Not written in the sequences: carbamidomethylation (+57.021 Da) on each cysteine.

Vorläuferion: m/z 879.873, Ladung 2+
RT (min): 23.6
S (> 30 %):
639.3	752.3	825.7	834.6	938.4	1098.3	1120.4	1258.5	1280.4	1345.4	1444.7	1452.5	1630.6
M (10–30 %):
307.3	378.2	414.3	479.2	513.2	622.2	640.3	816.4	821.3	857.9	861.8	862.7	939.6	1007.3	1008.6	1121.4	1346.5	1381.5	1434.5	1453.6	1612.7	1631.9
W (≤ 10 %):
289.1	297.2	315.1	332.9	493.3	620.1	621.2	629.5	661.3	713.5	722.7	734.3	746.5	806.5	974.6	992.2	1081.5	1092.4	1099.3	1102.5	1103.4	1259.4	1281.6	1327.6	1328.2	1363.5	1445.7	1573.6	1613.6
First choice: KGEVSCCWICTACK (99%)
Modifications: only the fixed ones
Source protein: Metabotropic glutamate receptor 1 (Grm1, P97772)
Location: 538-551
Organism: Mus musculus
Neutral mass: 1757.731 Da
Stretches of unproven order: none
Matched peaks: y2+ +CK 307.3, y3+ +A 378.2, y4+ +T 479.2, y5+ +C 639.3, y6+ +I 752.3, y7+ +W 938.4, y8+ +C 1098.3, y9+ +C 1258.5, y10+ +S 1345.4, y11+ +V 1444.7, y11++ 722.7, y12+ +E 1573.6, y13+ +G 1630.6, b3+ +KGE 315.1, b4+ +V 414.3, b6+ +SC 661.3, b7+ +C 821.3, b8+ +W 1007.3, b9+ +I 1120.4, b10+ +C 1280.4, b11+ +T 1381.5, b12+ +A 1452.5, b13+ +C 1612.7, y2-H2O+ 289.1, y5-NH3+ 622.2, y6-H2O+ 734.3, y8-NH3+ 1081.5, y10-H2O+ 1327.6, b3-H2O+ 297.2, b9-H2O+ 1102.5, b11-H2O+ 1363.5, b12-H2O+ 1434.5, a9+ 1092.4, y5+ M+1 640.3, y7+ M+1 939.6, y8+ M+1 1099.3, b9+ M+1 1121.4, y9+ M+1 1259.4, y10+ M+1 1346.5, y11+ M+1 1445.7, b12+ M+1 1453.6, b13+ M+1 1613.6

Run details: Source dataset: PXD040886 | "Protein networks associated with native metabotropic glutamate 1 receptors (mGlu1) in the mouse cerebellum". Species of origin: Mus musculus. The protease used was trypsin. Acquisition details: instrument LTQ Orbitrap, fragmentation CID. Fragment m/z values are accurate only to about 0.5.